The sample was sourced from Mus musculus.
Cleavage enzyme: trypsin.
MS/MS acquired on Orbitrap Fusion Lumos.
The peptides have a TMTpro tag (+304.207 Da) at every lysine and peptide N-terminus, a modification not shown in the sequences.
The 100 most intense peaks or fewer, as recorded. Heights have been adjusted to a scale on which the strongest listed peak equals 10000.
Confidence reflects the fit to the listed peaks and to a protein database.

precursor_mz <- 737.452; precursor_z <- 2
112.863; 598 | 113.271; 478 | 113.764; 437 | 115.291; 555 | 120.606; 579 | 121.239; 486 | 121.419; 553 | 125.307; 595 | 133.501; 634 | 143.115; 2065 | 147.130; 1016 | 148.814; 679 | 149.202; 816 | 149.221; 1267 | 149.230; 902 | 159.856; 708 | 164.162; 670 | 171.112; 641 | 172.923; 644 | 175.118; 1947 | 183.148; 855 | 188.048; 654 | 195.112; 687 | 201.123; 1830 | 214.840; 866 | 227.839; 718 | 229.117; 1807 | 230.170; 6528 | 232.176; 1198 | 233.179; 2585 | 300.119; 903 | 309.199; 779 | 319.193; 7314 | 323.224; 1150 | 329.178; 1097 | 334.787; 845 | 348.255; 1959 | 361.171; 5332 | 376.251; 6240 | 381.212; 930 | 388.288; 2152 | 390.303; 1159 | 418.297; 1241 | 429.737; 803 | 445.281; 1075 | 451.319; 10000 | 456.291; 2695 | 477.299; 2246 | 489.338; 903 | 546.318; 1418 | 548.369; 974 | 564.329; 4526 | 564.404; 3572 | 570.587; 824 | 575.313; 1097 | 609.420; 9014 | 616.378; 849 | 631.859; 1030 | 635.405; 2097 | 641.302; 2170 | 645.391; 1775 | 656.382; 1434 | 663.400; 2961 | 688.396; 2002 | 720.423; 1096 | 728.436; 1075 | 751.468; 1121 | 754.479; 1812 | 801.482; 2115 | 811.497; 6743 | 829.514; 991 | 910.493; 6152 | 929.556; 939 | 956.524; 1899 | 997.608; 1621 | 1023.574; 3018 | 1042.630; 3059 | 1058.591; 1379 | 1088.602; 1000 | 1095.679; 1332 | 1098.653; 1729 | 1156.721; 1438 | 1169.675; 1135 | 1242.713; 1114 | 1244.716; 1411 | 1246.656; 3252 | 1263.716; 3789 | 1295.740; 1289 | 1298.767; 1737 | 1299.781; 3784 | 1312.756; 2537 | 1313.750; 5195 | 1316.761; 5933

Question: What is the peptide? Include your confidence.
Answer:
1) ATSVGW(+3.99)LK, probability 90%

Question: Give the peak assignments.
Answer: 348.255 a1, 376.251 b1, 451.319 y1, 477.299 b2, 546.318 b3-H2O, 564.329 b3, 564.404 y2, 635.405 a4, 645.391 b4-H2O, 663.400 b4, 720.423 b5, 728.436 precursor-H2O(2+), 754.479 y3, 811.497 y4, 910.493 b6, 997.608 y6, 1023.574 b7, 1098.653 y7